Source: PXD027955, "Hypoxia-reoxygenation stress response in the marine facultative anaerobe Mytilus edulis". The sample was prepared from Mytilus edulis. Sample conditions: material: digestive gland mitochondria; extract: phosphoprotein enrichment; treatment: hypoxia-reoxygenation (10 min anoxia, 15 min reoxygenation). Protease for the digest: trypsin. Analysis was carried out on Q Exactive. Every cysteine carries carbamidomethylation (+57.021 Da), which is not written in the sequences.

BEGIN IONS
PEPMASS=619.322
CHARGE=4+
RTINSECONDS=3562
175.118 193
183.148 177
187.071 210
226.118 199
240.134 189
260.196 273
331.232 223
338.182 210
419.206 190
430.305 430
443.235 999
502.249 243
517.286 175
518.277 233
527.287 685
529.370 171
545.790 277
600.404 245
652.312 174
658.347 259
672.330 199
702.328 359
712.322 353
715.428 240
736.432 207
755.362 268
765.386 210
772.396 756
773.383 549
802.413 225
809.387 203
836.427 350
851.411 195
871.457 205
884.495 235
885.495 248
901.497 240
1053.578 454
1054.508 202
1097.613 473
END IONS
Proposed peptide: KLGSGASGNVCM[Oxidation]AKPVDADAVVAIK
Confidence in the match: 90%
Chemical formula: C104H180N30O35S2
Calculated monoisotopic mass: 2473.2669 Da
Matched intensity: 34%
Cleavages seen: 11 of 24
Observed mass: 2473.259 Da
Order not fixed by the main ion series: K1-G8, C11-K14, P15-V16, D17-A18, I24-K25
Matched peaks: 260.20 y2+; 331.23 y3+; 430.31 y4+; 529.37 y5+; 600.40 y6+; 658.35 b8+; 715.43 y7+; 755.36 b9-NH3+; 772.40 b9+; 802.41 y15++; 871.46 b10+; 901.50 y9+; 1097.61 y11+